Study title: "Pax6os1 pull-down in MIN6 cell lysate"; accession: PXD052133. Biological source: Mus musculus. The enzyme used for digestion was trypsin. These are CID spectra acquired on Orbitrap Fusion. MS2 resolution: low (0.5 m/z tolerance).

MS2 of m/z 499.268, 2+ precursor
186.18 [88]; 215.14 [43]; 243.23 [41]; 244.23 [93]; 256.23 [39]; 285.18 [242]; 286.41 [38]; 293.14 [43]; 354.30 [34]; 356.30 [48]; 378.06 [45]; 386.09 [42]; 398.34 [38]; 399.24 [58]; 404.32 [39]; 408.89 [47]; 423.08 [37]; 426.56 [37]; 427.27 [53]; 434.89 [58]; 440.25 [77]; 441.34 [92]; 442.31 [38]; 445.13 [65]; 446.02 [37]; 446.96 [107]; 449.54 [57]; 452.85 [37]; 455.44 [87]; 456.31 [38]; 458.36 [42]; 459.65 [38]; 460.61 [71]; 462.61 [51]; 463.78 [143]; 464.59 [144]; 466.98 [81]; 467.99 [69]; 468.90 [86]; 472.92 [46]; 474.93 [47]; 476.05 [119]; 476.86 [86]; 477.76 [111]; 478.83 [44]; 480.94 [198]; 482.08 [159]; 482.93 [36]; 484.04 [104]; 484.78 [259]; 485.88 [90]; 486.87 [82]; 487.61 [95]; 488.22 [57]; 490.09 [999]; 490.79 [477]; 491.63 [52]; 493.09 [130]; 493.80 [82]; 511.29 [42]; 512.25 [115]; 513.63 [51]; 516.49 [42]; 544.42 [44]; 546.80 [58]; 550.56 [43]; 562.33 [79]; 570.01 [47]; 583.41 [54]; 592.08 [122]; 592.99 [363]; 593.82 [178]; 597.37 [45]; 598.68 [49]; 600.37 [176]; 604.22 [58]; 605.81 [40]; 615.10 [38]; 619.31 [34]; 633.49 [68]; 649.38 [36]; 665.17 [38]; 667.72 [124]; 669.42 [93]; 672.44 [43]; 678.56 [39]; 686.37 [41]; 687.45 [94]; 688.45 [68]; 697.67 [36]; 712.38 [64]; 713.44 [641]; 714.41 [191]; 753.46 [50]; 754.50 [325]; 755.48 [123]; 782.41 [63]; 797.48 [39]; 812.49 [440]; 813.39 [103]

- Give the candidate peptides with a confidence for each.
  NAVLNTEAR(+10) - near certain, 99%

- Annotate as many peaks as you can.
  256.23 y2 +AR(+10)
600.37 y5 +NTE
713.44 y6 +L
812.49 y7 +V
186.18 b2 +NA
285.18 b3 +V
398.34 b4 +L
512.25 b5 +N
490.09 precursor-H2O 2+
714.41 y6 isotope

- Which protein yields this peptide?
  BOS complex subunit NCLN (Ncln, Q8VCM8), residues 65 to 73.

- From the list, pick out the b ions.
  b2, b3, b4 and b5.